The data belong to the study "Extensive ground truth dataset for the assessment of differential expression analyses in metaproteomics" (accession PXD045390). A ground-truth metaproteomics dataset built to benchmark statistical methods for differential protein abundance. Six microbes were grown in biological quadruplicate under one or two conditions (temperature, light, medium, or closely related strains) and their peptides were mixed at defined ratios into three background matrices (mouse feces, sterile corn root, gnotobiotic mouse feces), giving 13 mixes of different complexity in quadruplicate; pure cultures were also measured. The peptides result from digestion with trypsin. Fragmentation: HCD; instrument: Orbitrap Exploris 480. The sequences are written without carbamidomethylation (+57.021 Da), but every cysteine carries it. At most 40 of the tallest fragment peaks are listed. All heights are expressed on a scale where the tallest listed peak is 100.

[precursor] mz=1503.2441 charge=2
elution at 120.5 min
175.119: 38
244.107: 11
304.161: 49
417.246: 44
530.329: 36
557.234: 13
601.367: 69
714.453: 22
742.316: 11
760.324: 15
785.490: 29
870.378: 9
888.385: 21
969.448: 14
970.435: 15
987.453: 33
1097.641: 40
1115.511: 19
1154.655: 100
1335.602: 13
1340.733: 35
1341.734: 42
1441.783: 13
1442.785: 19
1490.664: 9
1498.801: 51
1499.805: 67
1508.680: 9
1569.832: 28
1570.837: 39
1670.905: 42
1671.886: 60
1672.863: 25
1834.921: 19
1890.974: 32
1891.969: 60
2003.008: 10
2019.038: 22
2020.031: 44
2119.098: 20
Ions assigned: 175.119 is y1; 304.161 is y2; 417.246 is y3; 530.329 is y4; 601.367 is y5; 714.453 is y6; 785.490 is y7; 1097.641 is y10; 1154.655 is y11; 1340.733 is y12; 1441.783 is y13; 1498.801 is y14; 1569.832 is y15; 1890.974 is y18; 2019.038 is y19; 244.107 is b2; 760.324 is b7; 888.385 is b8; 987.453 is b9; 1115.511 is b10; 1335.602 is b12; 557.234 is b5-H2O; 742.316 is b7-H2O; 870.378 is b8-H2O; 969.448 is b9-H2O; 970.435 is b9-NH3; 1490.664 is b14-NH3; 1341.734 is y12+i; 1442.785 is y13+i; 1499.805 is y14+i; 1570.837 is y15+i; 1891.969 is y18+i; 2020.031 is y19+i
Putative peptide: GWETTGQQVQGYTAGTWGPSQAIALIER
ID confidence: 99%
Mods: none; Calculated monoisotopic mass: 3004.4679 Da; Mass error: +1.9 ppm; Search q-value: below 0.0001